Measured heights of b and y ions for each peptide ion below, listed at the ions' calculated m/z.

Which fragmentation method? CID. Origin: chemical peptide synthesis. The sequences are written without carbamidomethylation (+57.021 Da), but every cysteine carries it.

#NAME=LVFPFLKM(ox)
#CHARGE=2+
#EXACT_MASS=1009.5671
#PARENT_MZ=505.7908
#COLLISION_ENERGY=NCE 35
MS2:
166.053, 0.020 = y1+
213.160, 0.380 = b2+
294.148, 0.040 = y2+
326.180, 0.020 = y5++
360.228, 0.290 = b3+
399.715, 1.000 = y6++
407.232, 0.010 = y3+
457.281, 0.020 = b4+
554.301, 0.030 = y4+
651.353, 0.770 = y5+
717.433, 0.060 = b6+
798.422, 0.860 = y6+
845.528, 0.050 = b7+

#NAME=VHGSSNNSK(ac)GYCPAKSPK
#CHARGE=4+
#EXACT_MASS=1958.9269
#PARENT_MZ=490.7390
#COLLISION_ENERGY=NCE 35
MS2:
166.102, 0.010 = y3++
237.135, 0.060 = b2+
291.635, 0.020 = b6++
318.486, 0.010 = b9+++
331.198, 0.020 = y3+
348.657, 0.080 = b7++
381.188, 0.020 = b4+
392.173, 0.160 = b8++
393.206, 0.090 = y10+++
394.210, 0.030 = y7++
422.217, 0.270 = y11+++
459.293, 0.080 = y4+
460.231, 0.240 = y12+++
468.220, 0.220 = b5+
475.742, 0.060 = y8++
477.225, 0.590 = b9++
504.253, 1.000 = y9++
505.736, 0.120 = b10++
575.274, 0.020 = y16+++
582.263, 0.090 = b6+
587.268, 0.020 = b11++
589.305, 0.560 = y10++
627.382, 0.030 = y6+
632.821, 0.390 = y11++
689.843, 0.060 = y12++
696.306, 0.080 = b7+
783.338, 0.040 = b8+

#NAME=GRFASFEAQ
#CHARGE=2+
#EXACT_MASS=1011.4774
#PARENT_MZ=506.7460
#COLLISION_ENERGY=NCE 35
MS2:
147.076, 0.110 = y1+
214.130, 0.030 = b2+
218.114, 0.270 = y2+
347.156, 0.100 = y3+
361.198, 0.020 = b3+
398.193, 0.020 = b7++
432.235, 0.170 = b4+
433.711, 0.340 = b8++
494.225, 0.090 = y4+
519.267, 0.130 = b5+
581.257, 0.110 = y5+
652.294, 0.020 = y6+
666.336, 0.280 = b6+
795.378, 0.610 = b7+
799.362, 0.040 = y7+
866.416, 1.000 = b8+

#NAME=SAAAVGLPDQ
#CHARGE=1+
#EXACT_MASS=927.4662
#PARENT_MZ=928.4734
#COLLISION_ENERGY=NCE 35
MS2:
359.156, 0.380 = y3+
400.219, 0.040 = b5+
457.241, 0.060 = b6+
472.240, 0.070 = y4+
529.262, 0.230 = y5+
570.325, 1.000 = b7+
628.330, 0.200 = y6+
667.377, 0.020 = b8+
699.367, 0.090 = y7+
770.404, 0.070 = y8+
782.404, 0.210 = b9+

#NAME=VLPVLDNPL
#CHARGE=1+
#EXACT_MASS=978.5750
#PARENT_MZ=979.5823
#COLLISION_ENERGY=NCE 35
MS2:
310.213, 0.030 = b3+
343.198, 0.030 = y3+
409.281, 0.030 = b4+
522.365, 0.160 = b5+
571.309, 0.090 = y5+
637.392, 0.110 = b6+
751.435, 0.600 = b7+
767.430, 1.000 = y7+
848.488, 0.070 = b8+

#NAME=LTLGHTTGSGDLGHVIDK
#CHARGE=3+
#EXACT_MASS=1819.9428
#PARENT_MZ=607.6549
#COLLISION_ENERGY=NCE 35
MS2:
215.139, 0.061 = b2+
237.650, 0.012 = y4++
262.140, 0.098 = y2+
306.179, 0.085 = y5++
334.690, 0.098 = y6++
375.224, 0.146 = y3+
385.245, 0.024 = b4+
391.232, 0.451 = y7++
448.745, 0.049 = y8++
463.241, 0.024 = b10++
474.292, 0.195 = y4+
477.256, 0.085 = y9++
520.772, 0.122 = y10++
522.303, 0.110 = b5+
549.283, 0.098 = y11++
577.296, 0.061 = b12++
599.807, 0.122 = y12++
611.351, 0.024 = y5+
623.351, 0.049 = b6+
650.331, 0.256 = y13++
668.373, 0.512 = y6+
674.336, 0.207 = b14++
718.860, 0.329 = y14++
724.399, 0.281 = b7+
747.371, 0.598 = y15++
780.412, 0.195 = b16++
781.420, 0.244 = b8+
803.913, 1.000 = y16++
837.926, 0.561 = b17++
854.437, 0.256 = y17++
868.452, 0.024 = b9+
896.484, 0.037 = y8+
925.474, 0.024 = b10+
953.505, 0.061 = y9+
1040.501, 0.256 = b11+
1097.559, 0.037 = y11+
1153.585, 0.037 = b12+
1198.606, 0.024 = y12+
1210.606, 0.037 = b13+
1299.654, 0.024 = y13+

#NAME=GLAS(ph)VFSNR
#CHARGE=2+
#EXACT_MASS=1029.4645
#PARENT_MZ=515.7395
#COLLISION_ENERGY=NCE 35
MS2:
171.113, 0.080 = b2+
175.119, 0.090 = y1+
242.150, 0.110 = b3+
289.162, 0.120 = y2+
311.669, 0.060 = y5++
376.194, 0.530 = y3+
395.168, 0.020 = y6++
409.148, 0.030 = b4+
430.687, 0.370 = y7++
487.229, 0.580 = y8++
508.217, 0.020 = b5+
523.262, 1.000 = y4+
622.331, 0.110 = y5+
655.285, 0.050 = b6+
742.317, 0.030 = b7+
789.329, 0.160 = y6+
856.360, 0.050 = b8+
860.366, 0.130 = y7+

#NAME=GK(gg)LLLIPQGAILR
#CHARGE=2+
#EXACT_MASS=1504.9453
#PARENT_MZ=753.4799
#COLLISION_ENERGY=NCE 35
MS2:
288.203, 0.050 = y2+
300.167, 0.120 = b2+
329.206, 0.290 = y6++
377.732, 0.030 = y7++
401.287, 0.090 = y3+
413.251, 0.360 = b3+
425.281, 0.040 = b7++
434.274, 0.010 = y8++
472.324, 0.110 = y4+
489.311, 0.030 = b8++
490.816, 0.060 = y9++
517.821, 0.170 = b9++
526.335, 0.690 = b4+
529.346, 0.170 = y5+
547.358, 0.050 = y10++
553.340, 0.040 = b10++
603.900, 0.120 = y11++
639.419, 1.000 = b5+
657.404, 0.230 = y6+
666.424, 0.040 = b12++
724.969, 0.270 = y12++
849.556, 0.170 = b7+
867.541, 0.820 = y8+
977.614, 0.140 = b8+
980.625, 0.700 = y9+
1034.636, 0.030 = b9+
1093.709, 0.450 = y10+
1105.673, 0.050 = b10+
1206.793, 0.240 = y11+
1218.757, 0.030 = b11+
1331.841, 0.250 = b12+

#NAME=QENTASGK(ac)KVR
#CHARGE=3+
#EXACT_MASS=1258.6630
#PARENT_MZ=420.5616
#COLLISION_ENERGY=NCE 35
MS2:
175.119, 0.020 = y1+
201.645, 0.020 = y3++
258.108, 0.030 = b2+
274.187, 0.030 = y2+
315.208, 0.130 = y5++
358.724, 0.700 = y6++
372.151, 0.010 = b3+
394.243, 1.000 = y7++
402.282, 0.130 = y3+
429.701, 0.010 = b8++
444.767, 0.280 = y8++
473.199, 0.020 = b4+
493.749, 0.100 = b9++
501.788, 0.560 = y9++
543.283, 0.030 = b10++
544.236, 0.880 = b5+
566.309, 0.090 = y10++
572.388, 0.040 = y4+
716.441, 0.010 = y6+

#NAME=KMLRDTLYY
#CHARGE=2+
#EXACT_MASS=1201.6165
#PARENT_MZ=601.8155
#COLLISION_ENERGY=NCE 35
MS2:
182.081, 0.030 = y1+
345.145, 0.170 = y2+
415.706, 0.030 = y6++
429.747, 0.060 = b7++
458.229, 0.010 = y3+
472.248, 0.030 = y7++
511.279, 1.000 = b8++
529.328, 0.030 = b4+
537.768, 0.020 = y8++
559.276, 0.020 = y4+
644.355, 0.070 = b5+
745.403, 0.020 = b6+
830.404, 0.020 = y6+
858.487, 0.250 = b7+
943.488, 0.080 = y7+
1021.550, 0.110 = b8+
1074.529, 0.160 = y8+

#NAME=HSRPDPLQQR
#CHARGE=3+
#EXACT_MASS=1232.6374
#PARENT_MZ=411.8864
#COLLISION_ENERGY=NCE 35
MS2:
297.143, 1.000 = b5++
321.190, 0.010 = y5++
402.212, 0.020 = b7++
431.236, 0.020 = y3+
466.241, 0.040 = b8++
505.281, 0.010 = y8++
548.797, 0.060 = y9++
641.373, 0.530 = y5+

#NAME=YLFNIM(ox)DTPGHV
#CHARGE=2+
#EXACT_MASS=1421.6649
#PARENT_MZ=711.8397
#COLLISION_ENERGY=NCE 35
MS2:
255.145, 0.160 = y2+
277.155, 0.250 = b2+
312.167, 0.090 = y3+
386.668, 0.020 = y7++
409.219, 0.890 = y4+
424.223, 0.290 = b3+
443.210, 0.040 = y8++
500.232, 0.040 = y9++
510.267, 0.390 = y5+
538.266, 0.160 = b4+
573.766, 1.000 = y10++
625.294, 0.330 = y6+
630.308, 0.140 = y11++
651.350, 0.340 = b5+
653.300, 0.440 = b11++
772.329, 0.860 = y7+
798.385, 0.120 = b6+
885.413, 0.240 = y8+
913.412, 0.190 = b7+
999.456, 0.450 = y9+
1014.460, 0.330 = b8+
1111.513, 0.030 = b9+
1146.525, 0.520 = y10+
1168.534, 0.020 = b10+

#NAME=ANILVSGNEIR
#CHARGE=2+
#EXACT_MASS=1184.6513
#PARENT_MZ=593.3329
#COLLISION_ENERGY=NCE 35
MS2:
175.119, 0.020 = y1+
186.087, 0.100 = b2+
288.203, 0.160 = y2+
299.171, 0.280 = b3+
412.255, 0.260 = b4+
417.246, 0.030 = y3+
500.793, 0.130 = y9++
511.324, 0.450 = b5+
531.289, 0.070 = y4+
588.310, 0.050 = y5+
598.356, 0.080 = b6+
655.377, 0.020 = b7+
675.342, 1.000 = y6+
769.420, 0.020 = b8+
774.410, 0.720 = y7+
887.495, 0.410 = y8+
898.463, 0.050 = b9+
1000.579, 0.060 = y9+
1011.547, 0.080 = b10+